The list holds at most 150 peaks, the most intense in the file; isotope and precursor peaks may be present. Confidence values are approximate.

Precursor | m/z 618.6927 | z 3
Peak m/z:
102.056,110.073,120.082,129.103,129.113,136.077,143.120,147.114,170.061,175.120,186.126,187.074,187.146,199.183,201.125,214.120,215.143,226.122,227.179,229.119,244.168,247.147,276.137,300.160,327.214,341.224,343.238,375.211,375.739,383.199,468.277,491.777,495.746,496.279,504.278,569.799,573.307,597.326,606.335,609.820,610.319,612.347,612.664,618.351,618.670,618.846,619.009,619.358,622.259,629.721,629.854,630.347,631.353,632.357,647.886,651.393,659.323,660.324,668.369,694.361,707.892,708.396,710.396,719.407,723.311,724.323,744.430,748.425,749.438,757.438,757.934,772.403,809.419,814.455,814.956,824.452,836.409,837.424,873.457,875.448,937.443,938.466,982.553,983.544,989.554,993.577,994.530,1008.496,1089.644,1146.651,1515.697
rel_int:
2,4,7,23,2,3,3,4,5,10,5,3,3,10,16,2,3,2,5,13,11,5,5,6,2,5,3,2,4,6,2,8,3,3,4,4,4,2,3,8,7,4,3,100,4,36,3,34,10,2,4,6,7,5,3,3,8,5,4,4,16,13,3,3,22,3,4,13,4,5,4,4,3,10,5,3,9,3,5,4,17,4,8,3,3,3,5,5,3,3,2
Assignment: LLNVGVIYPHPPHNKR (0.99)
Modified residues: none
Molecular formula: C86H136N26O20
Theoretical neutral mass: 1853.0424 Da
Error: +7.5 ppm
Explained intensity: 20%
Cleavages seen: 9 of 15
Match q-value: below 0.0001
Species: Acididesulfobacillus acetoxydans
Interpreted peaks: 707.892 (y12^2+), 748.425 (y6), 708.396 (y12^2+ M+1), 175.120 (y1), 199.183 (a2), 814.455 (y14^2+), 491.777 (y8^2+), 982.553 (y8), 814.956 (y14^2+ M+1), 227.179 (b2), 757.438 (y13^2+), 341.224 (b3), 573.307 (y9^2+), 629.854 (y10^2+), 110.073 (immonium H), 757.934 (y13^2+ M+1), 710.396 (b13-H2O^2+), 1089.644 (b10-NH3), 719.407 (b13^2+), 136.077 (immonium Y)

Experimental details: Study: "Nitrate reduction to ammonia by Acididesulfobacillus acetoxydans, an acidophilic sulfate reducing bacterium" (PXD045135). The sample originates from Acididesulfobacillus acetoxydans. Sample details: strain: DSM 29876; material: cells; medium: anoxic basal medium with glycerol and yeast extract; time: mid-exponential phase; treatment: nitrate as electron acceptor (20 mM nitrate). The protease here was trypsin. Instrument: Orbitrap Exploris 480 (fragmentation by HCD).